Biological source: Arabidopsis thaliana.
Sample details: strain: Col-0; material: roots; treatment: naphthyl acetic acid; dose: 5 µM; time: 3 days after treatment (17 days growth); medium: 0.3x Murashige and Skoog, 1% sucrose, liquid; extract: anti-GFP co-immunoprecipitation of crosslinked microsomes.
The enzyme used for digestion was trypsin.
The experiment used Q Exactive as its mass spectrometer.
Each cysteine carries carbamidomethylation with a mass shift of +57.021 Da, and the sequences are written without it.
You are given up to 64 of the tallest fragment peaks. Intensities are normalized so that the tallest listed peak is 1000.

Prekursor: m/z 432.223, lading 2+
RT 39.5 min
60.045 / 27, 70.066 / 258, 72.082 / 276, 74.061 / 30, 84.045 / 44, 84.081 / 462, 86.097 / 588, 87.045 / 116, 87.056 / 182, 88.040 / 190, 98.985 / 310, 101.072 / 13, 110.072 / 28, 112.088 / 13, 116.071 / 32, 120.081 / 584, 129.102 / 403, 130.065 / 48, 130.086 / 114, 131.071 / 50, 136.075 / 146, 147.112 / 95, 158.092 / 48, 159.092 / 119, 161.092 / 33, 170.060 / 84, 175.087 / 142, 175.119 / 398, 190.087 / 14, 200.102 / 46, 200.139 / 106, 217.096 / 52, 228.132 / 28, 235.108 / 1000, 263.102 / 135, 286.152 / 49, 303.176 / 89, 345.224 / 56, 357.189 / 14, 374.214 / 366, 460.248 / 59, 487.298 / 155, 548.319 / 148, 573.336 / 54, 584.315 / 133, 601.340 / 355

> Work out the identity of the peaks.
175.119 y1 +R; 303.176 y2 +Q; 374.214 y3 +A; 487.298 y4 +I; 601.340 y5 +N; 263.102 b2 +DF; 158.092 y1-NH3; 286.152 y2-NH3; 357.189 y3-NH3; 584.315 y5-NH3; 88.040 a1; 235.108 a2; 200.102 internal-AQ; 200.139 internal-NI-CO; 228.132 internal-NI; 84.045 immonium Q-NH3; 86.097 immonium L/I; 87.056 immonium N; 101.072 immonium Q; 112.088 immonium R-NH3; 120.081 immonium F

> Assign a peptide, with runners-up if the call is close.
DFNIAQR (prob. 0.99)

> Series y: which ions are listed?
y1, y2, y3, y4 and y5.

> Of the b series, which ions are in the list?
b2.